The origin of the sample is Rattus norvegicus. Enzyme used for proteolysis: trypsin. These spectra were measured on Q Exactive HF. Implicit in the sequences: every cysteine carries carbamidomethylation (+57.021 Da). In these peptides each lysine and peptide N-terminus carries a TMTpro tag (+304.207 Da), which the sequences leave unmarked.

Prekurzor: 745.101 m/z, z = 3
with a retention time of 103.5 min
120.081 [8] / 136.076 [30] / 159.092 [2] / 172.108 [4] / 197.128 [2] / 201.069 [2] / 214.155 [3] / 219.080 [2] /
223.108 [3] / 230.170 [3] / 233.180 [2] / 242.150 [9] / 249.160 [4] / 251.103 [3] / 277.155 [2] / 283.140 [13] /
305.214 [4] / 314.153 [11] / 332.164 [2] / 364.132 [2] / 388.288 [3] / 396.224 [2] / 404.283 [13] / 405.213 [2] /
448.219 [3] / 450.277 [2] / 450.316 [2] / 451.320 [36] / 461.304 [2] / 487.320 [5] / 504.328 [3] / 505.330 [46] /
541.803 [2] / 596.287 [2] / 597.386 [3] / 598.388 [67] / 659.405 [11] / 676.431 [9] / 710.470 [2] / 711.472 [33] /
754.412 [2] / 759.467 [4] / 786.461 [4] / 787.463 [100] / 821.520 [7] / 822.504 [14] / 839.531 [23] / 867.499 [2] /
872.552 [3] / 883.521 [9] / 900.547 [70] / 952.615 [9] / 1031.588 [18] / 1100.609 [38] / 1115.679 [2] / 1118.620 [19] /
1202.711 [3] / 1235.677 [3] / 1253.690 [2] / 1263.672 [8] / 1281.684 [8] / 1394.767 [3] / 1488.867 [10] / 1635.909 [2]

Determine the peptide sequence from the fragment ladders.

Precursor (3+) at m/z 745.101: neutral mass 2232.281 Da.

y series, read from the C-terminus, beginning at water plus a proton (19.018):
y1 451.320: +432.302 = K(+304.21)
y2 598.388: +147.068 = F
y3 711.472: +113.084 = L/I
y4 839.531: +128.059 = Q
y5 952.615: +113.084 = L/I
y6 1115.679: +163.064 = Y
y7 1202.711: +87.032 = S
Step from the last y ion to MH+: 1030.58 = a gap, not read here

The b ions, taken from the N-terminus, build up from a proton (1.007):
b1 404.283: +403.276 = V with the terminal +304.21
b2 505.330: +101.047 = T
b4 659.405: +154.075 = a gap, perhaps G + P
b5 787.463: +128.058 = Q
b6 900.547: +113.084 = L/I
b7 1031.588: +131.041 = M
b8 1118.620: +87.032 = S
b9 1281.684: +163.064 = Y
b10 1394.767: +113.083 = L/I
b12 1635.909: +241.142 = a gap, perhaps L/I + Q
Subtracting water and the last b ion from MH+: 579.37 = a gap, perhaps F + K(+304.21)

Partial sequence: VT[154.075 Da]QLMSYLQLFK. Any L could be I.

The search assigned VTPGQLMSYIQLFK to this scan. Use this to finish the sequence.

154.075: PG, 154.074 by calculation
Whole peptide: calculated 2232.284 Da, measured 2232.281.

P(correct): 99%
Ion assignments:
120.081 → imm F
136.076 → imm Y
201.069 → MS-H2O internal
214.155 → QL-CO internal
219.080 → MS internal
223.108 → SY-CO internal
242.150 → QL internal
249.160 → YI-CO internal
251.103 → SY internal
277.155 → YI internal
283.140 → PGQ internal
305.214 → tag ion
314.153 → LMS-H2O internal
332.164 → LMS internal
396.224 → PGQL internal
404.283 → b1
405.213 → YIQ internal
451.320 → y1
487.320 → b2-H2O
505.330 → b2
598.388 → y2
659.405 → b4
711.472 → y3
759.467 → a5
787.463 → b5
821.520 → y4-H2O
822.504 → y4-NH3
839.531 → y4
872.552 → a6
883.521 → b6-NH3
900.547 → b6
952.615 → y5
1031.588 → b7
1100.609 → b8-H2O
1115.679 → y6
1118.620 → b8
1202.711 → y7
1253.690 → a9
1263.672 → b9-H2O
1281.684 → b9
1394.767 → b10
1635.909 → b12